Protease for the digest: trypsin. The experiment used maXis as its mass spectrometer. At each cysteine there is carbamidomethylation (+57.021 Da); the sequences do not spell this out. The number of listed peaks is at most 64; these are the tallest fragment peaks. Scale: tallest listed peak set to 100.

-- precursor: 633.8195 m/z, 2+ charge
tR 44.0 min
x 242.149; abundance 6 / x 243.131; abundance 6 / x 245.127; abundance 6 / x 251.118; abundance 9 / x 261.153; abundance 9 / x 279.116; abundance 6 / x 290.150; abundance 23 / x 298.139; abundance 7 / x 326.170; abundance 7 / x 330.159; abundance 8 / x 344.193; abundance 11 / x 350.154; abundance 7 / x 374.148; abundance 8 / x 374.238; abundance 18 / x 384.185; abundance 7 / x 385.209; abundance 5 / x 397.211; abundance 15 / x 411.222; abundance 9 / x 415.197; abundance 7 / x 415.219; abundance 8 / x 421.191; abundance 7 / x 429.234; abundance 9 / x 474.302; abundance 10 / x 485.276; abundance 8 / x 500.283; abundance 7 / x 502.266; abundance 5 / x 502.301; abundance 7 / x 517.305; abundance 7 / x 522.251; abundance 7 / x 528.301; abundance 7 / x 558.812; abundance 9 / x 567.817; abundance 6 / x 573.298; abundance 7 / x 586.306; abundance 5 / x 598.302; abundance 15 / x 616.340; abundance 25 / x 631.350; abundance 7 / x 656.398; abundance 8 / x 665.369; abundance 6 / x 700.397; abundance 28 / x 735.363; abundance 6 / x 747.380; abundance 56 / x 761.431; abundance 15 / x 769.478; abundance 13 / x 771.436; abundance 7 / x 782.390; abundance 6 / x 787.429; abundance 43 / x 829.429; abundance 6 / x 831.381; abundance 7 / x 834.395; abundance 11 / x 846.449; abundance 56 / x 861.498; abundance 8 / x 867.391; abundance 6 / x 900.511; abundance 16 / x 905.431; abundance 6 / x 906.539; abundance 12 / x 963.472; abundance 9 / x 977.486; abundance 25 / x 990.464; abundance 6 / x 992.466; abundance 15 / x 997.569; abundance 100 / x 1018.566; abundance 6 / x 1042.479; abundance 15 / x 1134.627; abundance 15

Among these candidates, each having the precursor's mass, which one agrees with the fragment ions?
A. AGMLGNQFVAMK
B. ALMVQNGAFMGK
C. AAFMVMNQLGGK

Answer: C
b and y ions with a match: 1 for A, 1 for B and 10 for C.

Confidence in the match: 99%
Peak identities: y3 261.153 | b3 290.150 | internal AFM 350.154 | internal MNQ 374.148 | y4 374.238 | y8-NH3++ 415.219 | b4 421.191 | y5-NH3 485.276 | y5 502.301 | y11++ 598.302 | y6 616.340 | y7 747.380 | y8-NH3 829.429 | y8 846.449 | y9 977.486